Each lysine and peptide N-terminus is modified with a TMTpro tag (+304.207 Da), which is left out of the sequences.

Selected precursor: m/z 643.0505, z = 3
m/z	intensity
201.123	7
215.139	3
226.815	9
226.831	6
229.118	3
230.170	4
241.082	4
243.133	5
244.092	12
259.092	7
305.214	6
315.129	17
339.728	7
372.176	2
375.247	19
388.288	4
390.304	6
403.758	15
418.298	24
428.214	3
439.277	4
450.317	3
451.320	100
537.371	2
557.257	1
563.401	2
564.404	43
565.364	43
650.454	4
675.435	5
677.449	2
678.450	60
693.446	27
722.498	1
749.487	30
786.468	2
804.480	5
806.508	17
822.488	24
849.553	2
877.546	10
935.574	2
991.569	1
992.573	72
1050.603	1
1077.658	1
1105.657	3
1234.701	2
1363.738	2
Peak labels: 451.320 y1+ +K, 564.404 y2+ +I, 693.446 y3+ +E, 822.488 y4+ +E, 935.574 y5+ +I, 1050.603 y6+ +D, 418.298 b1+ +I, 565.364 b2+ +F, 678.450 b3+ +I, 749.487 b4+ +A, 806.508 b5+ +G, 877.546 b6+ +A, 992.573 b7+ +D, 1105.657 b8+ +I, 1234.701 b9+ +E, 1363.738 b10+ +E, 675.435 y3-H2O+, 804.480 y4-H2O+, 390.304 a1+, 537.371 a2+, 650.454 a3+, 849.553 a6+, 1077.658 a8+, 201.123 int. DI-CO, 215.139 int. IE-CO, 229.118 int. DI, 241.082 int. EE-H2O, 243.133 int. IE, 244.092 int. GAD, 259.092 int. EE, 315.129 int. AGAD, 372.176 int. IEE, 305.214 intact tag
Top hit: IFIAGADIEEIK (almost certain)
PTMs: only the fixed ones; Chemical formula: C77[13C]14H149N15[15N]4O25; Monoisotopic mass: 1926.1323 Da; Mass error: -1.4 ppm; Explained intensity: 87%; Bonds covered: 11 of 11; From protein: enoyl-CoA hydratase (Bd1836, Q6MM12); Location: 62-73; Residues the ladder does not order: none

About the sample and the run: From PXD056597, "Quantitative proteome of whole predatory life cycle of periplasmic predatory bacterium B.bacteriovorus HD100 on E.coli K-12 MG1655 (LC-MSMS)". The sample was obtained from Bdellovibrio bacteriovorus HD100. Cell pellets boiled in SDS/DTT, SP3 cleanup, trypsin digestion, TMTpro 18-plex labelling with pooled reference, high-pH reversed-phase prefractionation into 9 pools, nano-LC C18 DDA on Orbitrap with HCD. The sample: strain: HD100 and K-12 MG1655; material: cell pellet; genotype: wild type; medium: Ca/HEPES buffer. The proteins had been digested by trypsin. These spectra were measured on Orbitrap Fusion Lumos.